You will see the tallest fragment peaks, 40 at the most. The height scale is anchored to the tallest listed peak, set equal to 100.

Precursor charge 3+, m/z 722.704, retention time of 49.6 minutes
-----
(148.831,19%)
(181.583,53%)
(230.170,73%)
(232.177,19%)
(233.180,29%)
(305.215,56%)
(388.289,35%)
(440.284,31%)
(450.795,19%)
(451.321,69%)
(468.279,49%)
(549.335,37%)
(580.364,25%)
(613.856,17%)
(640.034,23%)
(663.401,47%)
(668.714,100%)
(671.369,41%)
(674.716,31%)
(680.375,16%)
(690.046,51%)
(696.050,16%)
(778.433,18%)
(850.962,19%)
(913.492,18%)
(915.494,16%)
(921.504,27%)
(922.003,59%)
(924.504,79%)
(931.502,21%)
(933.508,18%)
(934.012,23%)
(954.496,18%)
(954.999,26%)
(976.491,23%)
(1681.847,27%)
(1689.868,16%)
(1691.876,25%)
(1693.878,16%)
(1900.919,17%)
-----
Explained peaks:
451.321 y1
580.364 y2
468.279 b1
450.795 b2++
663.401 y3-CH4SO
549.335 b4-H3PO4++
613.856 b5-H3PO4++
671.369 b6-H3PO4++
440.284 a1
690.046 parent-H3PO4+++
305.215 intact tag
Proposed peptide: [+304.2071]-YK[+304.2071]QS[+79.9663]EDM[+15.9949]EK[+304.2071]
Estimated probability: 0.99
Modified residues: a TMTpro tag on the N-terminus, a TMTpro tag on K2, phosphorylation on S4, oxidation on M7 and a TMTpro tag on K9
Chemical formula: C72[13C]21H152N15[15N]6O32PS
Intensity explained: 33%
Backbone bonds with an ion: 4 of 8
Protein: WD repeat-containing protein (PF3D7_0606600, C6KSR4)
Protein positions: 768-776
Organism: Plasmodium falciparum
Neutral mass: 2165.090 Da
Order taken from the database: Q3-M7

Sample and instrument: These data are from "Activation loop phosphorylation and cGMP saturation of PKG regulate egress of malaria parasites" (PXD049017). organism=Plasmodium falciparum 3D7. Recorded for this sample: strain: 3D7; material: schizonts; treatment: compound 2 for 2 h then washout for 15 min; extract: phosphopeptides (SMOAC TiO2 and Fe-NTA), high pH reversed-phase fraction; tmt mix: PKG-GFP control, pkg T695A and pkg T695E lines (rapamycin treated), 3 biological x 2 technical replicates; fraction: 4. The digesting enzyme was trypsin. Which instrument and fragmentation? Orbitrap Eclipse and HCD.